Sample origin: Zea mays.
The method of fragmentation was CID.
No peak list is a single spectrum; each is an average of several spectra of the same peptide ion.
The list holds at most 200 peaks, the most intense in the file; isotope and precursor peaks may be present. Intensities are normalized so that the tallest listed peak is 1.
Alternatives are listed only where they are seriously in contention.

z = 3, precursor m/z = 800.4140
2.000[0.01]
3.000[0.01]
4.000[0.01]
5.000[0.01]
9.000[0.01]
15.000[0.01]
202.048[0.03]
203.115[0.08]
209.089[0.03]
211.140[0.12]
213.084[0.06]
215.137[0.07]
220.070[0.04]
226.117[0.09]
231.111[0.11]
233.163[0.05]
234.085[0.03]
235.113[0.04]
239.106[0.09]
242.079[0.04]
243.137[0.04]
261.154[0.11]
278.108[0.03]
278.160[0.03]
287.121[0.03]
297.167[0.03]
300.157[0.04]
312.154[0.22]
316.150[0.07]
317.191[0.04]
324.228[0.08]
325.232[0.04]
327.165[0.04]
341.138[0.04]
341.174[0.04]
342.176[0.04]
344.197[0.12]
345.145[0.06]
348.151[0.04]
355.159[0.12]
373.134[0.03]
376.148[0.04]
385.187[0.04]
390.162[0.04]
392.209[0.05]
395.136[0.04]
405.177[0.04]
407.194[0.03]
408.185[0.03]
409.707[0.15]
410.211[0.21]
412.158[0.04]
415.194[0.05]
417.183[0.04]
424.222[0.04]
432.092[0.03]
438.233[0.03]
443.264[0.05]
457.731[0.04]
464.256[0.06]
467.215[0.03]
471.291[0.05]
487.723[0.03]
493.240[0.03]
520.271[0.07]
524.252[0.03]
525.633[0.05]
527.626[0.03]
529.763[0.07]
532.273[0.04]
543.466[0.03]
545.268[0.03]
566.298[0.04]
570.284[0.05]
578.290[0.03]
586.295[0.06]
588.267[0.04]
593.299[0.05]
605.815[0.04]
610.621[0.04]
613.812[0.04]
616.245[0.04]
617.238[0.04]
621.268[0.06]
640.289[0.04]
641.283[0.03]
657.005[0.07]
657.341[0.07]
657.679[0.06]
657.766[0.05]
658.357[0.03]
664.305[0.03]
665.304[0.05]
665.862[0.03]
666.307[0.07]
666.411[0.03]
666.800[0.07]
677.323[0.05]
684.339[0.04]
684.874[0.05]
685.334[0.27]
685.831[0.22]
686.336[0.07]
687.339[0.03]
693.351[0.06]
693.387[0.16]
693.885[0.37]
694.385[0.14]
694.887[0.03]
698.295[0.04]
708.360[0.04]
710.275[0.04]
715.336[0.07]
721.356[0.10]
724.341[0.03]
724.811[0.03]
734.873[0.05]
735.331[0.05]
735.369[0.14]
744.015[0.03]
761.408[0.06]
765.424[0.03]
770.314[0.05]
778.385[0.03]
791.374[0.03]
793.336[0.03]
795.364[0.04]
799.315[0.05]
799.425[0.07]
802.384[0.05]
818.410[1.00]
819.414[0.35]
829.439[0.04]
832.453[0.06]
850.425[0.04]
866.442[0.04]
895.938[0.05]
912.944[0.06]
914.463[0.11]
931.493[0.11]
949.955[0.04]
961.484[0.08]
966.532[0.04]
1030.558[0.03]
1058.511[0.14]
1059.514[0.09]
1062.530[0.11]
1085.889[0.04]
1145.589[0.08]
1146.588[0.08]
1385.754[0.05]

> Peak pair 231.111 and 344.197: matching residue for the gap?
The gap amounts to 113.086; the matching residue is leucine or isoleucine (L/I) at residue mass 113.084.

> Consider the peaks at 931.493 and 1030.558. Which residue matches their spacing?
The interval measures 99.065 and matches valine (V), residue mass 99.068.

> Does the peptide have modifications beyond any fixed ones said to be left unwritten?
Negative.

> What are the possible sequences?
1. MVIVKEEDNPVDVIPQEFAAR 99%

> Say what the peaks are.
317.191 = y3 +AAR, 464.256 = y4 +F, 593.299 = y5 +E, 721.356 = y6 +Q, 818.410 = y7 +P, 409.707 = y7++, 931.493 = y8 +I, 1030.558 = y9 +V, 1145.589 = y10 +D, 850.425 = y15++, 231.111 = b2 +MV, 344.197 = b3 +I, 443.264 = b4 +V, 829.439 = b7 +KEE, 1058.511 = b9 +DN, 529.763 = b9++, 578.290 = b10++ +P, 685.334 = b12++ +VD, 734.873 = b13++ +V, 914.463 = y8-NH3, 457.731 = y8-NH3++, 203.115 = a2, 312.154 = int. PVD, 348.151 = int. EFA, 355.159 = int. PQE, 405.177 = int. QEF, 685.831 = b12++ iso1, 686.336 = b12++ iso2, 819.414 = y7 iso1, 1059.514 = b9 iso1, 1146.588 = y10 iso1

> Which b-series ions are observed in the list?
b2, b3, b4, b7, b9, b10, b12 and b13.

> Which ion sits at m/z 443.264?
The signal at m/z 443.264 corresponds to b4, namely the first 4 residues (MVIV), charge 1+.

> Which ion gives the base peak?
You are looking at y7 at m/z 818.410, which corresponds to the last 7 residues (PQEFAAR), charge 1+.

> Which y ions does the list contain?
y3, y4, y5, y6, y7, y8, y9, y10 and y15.